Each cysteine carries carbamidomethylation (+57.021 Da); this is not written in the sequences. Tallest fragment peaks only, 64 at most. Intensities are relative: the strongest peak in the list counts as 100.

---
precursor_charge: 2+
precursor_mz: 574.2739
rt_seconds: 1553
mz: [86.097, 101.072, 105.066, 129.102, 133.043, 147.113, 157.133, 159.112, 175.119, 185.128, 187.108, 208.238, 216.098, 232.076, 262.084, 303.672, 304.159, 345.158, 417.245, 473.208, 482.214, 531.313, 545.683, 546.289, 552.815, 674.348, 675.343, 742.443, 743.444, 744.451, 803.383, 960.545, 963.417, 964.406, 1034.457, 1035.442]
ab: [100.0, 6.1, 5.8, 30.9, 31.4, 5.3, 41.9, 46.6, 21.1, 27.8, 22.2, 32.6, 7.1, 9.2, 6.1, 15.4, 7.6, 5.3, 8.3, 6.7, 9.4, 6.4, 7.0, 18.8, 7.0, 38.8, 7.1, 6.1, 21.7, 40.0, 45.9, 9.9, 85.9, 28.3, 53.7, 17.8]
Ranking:
1) LACEQELER, probability 50%
2) IACEQELER, probability 50%
The sequence fits with Ile and with Leu.
Peak annotations under the best match:
86.097	imm. L/I
101.072	imm. Q
133.043	imm. C(cam)
157.133	a2
175.119	y1
185.128	b2
232.076	int(AC)
304.159	y2
345.158	b3
417.245	y3
473.208	y7-H2O++
482.214	y7++
546.289	y4
674.348	y5
803.383	y6
963.417	y7
1034.457	y8

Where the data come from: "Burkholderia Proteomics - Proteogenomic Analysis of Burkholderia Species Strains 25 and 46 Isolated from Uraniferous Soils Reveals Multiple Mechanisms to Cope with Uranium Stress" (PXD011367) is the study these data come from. Source organism: Burkholderia sp. H5.7(2011). Sample conditions: strain: SRS-46; genome: SAMN08567954; material: cells; treatment: uranyl nitrate; dose: 1000 µM uranium; time: 1 day; medium: 4 M medium with 0.04% yeast extract. The peptides come from proteins digested with trypsin. Source instrument: Q Exactive.